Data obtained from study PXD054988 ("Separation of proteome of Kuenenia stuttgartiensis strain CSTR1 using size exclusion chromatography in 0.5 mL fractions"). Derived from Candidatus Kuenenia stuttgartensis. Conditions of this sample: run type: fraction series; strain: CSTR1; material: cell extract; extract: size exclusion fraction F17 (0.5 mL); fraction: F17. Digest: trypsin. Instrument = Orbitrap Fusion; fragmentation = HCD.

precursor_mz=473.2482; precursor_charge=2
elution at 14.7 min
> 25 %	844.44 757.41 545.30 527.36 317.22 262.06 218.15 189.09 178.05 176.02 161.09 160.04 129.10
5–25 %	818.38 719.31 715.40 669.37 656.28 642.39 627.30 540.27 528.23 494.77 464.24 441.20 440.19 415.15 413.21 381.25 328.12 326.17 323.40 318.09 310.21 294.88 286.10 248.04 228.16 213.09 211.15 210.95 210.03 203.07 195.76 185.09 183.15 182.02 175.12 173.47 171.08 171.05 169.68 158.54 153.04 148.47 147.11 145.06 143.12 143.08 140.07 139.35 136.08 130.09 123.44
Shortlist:
* TSDDPIVAK - firm, 99%
Modifications: none | Molecular formula: C40H68N10O16 | Theoretical neutral mass: 944.4815 Da | Mass error: +0.4 ppm | Protein's organism: Kuenenia stuttgartiensis | Stretches of unproven order: P5-I6
Fragment assignments: y1+ 147.11, y2+ 218.15, y3+ 317.22, y5+ 527.36, y6+ 642.39, y7+ 757.41, y8+ 844.44, b2+ 189.09, y1-H2O+ 129.10, y1-NH3+ 130.09, b2-H2O+ 171.08, b3-H2O+ 286.10, a2+ 161.09, prec-H2O++ 464.24, internal PIV 310.21, internal SDD 318.09, internal DPI 326.17, internal DDP 328.12, internal PIVA 381.25, internal SDDP 415.15, internal DDPI 441.20